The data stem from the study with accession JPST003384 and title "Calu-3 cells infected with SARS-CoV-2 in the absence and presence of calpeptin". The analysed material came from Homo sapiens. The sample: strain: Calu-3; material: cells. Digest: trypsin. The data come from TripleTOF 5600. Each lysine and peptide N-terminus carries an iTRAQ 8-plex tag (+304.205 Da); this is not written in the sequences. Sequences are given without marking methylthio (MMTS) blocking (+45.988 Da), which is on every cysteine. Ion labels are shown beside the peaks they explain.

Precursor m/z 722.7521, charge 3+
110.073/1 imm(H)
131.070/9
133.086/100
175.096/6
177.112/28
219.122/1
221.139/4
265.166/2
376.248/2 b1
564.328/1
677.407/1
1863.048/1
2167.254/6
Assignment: APIRPDIVNFVHTNLR
ID confidence: 0.60
Neutral mass: 2165.234 Da